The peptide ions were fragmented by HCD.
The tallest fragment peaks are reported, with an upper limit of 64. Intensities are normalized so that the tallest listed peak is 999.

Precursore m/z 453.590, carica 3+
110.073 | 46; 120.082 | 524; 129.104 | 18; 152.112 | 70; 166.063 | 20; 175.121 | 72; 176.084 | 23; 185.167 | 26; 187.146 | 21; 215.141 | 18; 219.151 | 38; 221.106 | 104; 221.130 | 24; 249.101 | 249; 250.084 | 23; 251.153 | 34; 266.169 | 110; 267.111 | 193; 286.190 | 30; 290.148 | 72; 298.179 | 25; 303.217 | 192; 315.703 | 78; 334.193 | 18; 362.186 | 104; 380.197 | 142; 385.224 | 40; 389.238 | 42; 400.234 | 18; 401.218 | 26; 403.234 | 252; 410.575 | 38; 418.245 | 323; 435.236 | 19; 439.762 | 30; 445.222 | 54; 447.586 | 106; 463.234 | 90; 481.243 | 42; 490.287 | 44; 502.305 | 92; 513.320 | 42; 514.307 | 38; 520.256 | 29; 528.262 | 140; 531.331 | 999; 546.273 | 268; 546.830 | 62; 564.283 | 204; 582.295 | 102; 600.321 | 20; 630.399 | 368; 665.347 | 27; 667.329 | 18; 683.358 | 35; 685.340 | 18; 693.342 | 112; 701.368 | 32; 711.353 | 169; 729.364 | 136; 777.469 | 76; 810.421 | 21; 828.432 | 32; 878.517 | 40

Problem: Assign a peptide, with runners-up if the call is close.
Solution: EHLTTFVLDRK - 0.99

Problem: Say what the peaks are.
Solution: [(531.331, "y4"), (120.082, "F immonium"), (630.399, "y5"), (418.245, "y3"), (249.101, "b2-H2O"), (564.283, "b5-H2O"), (267.111, "b2"), (303.217, "y2"), (711.353, "b6-H2O"), (380.197, "b3"), (729.364, "b6"), (266.169, "y4^2+"), (447.586, "p-H2O^3+"), (362.186, "b3-H2O"), (582.295, "b5"), (463.234, "b4-H2O"), (315.703, "y5^2+"), (777.469, "y6"), (152.112, "y2^2+"), (546.830, "y9^2+"), (110.073, "H immonium"), (490.287, "y8^2+"), (481.243, "b4"), (389.238, "y6^2+"), (513.320, "y4-H2O"), (878.517, "y7"), (385.224, "internal LDR"), (514.307, "y4-NH3"), (410.575, "y10^3+"), (251.153, "internal HL"), (828.432, "b7"), (701.368, "a6"), (439.762, "y7^2+"), (286.190, "y2-NH3"), (401.218, "y3-NH3"), (187.146, "internal LT-CO"), (810.421, "b7-H2O"), (129.104, "y1-H2O"), (215.141, "internal LT"), (400.234, "y3-H2O")]